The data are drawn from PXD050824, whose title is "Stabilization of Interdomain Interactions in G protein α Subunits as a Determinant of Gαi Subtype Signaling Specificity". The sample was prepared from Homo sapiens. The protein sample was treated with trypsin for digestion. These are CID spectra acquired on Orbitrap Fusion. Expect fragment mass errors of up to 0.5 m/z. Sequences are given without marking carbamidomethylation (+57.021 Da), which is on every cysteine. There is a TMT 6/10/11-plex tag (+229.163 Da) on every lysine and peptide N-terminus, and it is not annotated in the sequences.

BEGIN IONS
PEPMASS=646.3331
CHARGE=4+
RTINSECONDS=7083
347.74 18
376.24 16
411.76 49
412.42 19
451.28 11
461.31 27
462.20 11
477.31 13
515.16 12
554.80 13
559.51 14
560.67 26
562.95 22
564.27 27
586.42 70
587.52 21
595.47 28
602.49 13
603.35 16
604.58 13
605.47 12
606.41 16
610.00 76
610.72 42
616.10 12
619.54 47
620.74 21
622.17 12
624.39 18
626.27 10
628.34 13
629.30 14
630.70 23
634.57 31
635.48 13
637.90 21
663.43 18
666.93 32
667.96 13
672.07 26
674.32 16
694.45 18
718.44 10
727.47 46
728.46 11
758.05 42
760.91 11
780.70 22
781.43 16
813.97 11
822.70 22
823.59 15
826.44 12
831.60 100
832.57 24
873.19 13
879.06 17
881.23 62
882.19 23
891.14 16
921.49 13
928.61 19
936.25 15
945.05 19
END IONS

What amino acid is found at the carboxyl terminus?
R, arginine.

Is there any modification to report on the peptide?
No modification to report.

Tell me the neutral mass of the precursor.
2581.303 Da; that is (m/z − 1.00728) times 4.

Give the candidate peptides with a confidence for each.
HVEVQVFGDHHGNAVYLFER (99%)

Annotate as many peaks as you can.
411.76 b5++, 451.28 y3, 564.27 y4, 586.42 b14+++, 595.47 b3, 603.35 y10++, 619.54 b15+++, 672.07 y11++, 694.45 b4, 727.47 y5, 728.46 y5 13C, 758.05 y13++ or b11++, 822.70 b5 or y14-H2O++, 826.44 y6, 831.60 y14++, 879.06 b14++, 881.23 y15++, 921.49 b6, 928.61 b15++, 945.05 y16++

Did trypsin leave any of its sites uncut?
It has none.

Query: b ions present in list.
b3, b4, b5, b6, b14 and b15.